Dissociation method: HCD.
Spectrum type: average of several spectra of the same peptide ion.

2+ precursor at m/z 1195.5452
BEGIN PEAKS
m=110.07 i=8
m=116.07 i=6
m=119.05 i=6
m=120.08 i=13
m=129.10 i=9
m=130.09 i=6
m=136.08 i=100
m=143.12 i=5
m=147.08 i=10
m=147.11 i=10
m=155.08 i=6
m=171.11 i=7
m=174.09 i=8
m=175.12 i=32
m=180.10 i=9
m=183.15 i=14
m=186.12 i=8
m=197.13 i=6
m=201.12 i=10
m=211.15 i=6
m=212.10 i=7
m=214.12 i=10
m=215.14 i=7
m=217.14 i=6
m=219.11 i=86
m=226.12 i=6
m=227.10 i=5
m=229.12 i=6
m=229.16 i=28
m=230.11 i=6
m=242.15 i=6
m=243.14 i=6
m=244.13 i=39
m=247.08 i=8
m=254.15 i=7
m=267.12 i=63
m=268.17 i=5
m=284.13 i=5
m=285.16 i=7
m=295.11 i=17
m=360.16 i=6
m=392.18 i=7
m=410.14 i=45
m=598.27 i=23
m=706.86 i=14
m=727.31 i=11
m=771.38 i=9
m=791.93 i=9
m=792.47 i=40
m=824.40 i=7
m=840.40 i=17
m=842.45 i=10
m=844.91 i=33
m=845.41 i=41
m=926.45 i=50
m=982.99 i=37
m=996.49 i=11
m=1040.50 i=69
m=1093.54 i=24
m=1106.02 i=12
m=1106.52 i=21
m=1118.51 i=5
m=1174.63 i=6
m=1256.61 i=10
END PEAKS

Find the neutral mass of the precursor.
The value is 2389.076 Da, the product of (m/z − 1.00728) and 2.

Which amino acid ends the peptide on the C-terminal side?
The residue is arginine (R).

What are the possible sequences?
YM(+15.99)DLYFERYPGVLEYMER, probability 99%

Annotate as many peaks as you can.
immonium Y	136.08
y16²⁺	1040.50
internal YM-CO	267.12
y14²⁺	926.45
y13²⁺ isotope	845.41
y15²⁺	982.99
y13²⁺	844.91
y1	175.12
y9	1093.54
y4	598.27
internal YM	295.11
y6	840.40
y11²⁺	706.86
immonium F	120.08
y8	996.49
y5	727.31
y10	1256.61
internal DL-CO	201.12
y12²⁺	771.38
internal DLY	392.18
internal PGV	254.15
internal LE-CO	215.14
internal DL	229.12
internal PG	155.08
internal LE	243.14

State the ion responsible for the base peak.
That's immonium Y at m/z 136.08, in other words the immonium ion of tyrosine.

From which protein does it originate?
DNA polymerase I (polA, P00582), residues 787 to 804.